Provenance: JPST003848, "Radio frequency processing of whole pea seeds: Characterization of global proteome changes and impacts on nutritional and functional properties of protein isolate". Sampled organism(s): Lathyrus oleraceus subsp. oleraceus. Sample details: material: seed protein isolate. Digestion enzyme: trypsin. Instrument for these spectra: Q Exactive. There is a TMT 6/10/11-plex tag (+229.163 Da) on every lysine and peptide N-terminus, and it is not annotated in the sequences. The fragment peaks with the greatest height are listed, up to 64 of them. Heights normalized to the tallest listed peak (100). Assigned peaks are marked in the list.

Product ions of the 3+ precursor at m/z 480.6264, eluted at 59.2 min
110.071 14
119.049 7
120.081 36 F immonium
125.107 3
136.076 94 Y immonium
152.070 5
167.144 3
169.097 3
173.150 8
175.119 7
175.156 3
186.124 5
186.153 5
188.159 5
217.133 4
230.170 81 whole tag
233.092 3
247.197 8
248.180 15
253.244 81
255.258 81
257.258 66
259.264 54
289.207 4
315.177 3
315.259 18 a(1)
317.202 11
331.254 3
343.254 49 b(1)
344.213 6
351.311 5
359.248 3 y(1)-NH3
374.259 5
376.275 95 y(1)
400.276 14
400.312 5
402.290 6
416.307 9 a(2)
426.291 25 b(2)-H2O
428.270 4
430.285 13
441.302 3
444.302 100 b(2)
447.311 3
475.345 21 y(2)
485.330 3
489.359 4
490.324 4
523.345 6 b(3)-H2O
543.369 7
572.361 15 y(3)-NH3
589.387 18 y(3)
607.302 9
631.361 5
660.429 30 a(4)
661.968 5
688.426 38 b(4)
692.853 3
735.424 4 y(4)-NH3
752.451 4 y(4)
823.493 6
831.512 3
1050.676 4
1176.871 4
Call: LTPFYNVK
How sure: 0.99
Modifications: only the fixed ones | Elemental formula: C64[13C]8H112N12[15N]2O16 | Theoretical neutral mass: 1438.8590 Da | Share of listed intensity explained: 56% | Cleavages seen: 6 of 7 | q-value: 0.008 | Species: Pisum sativum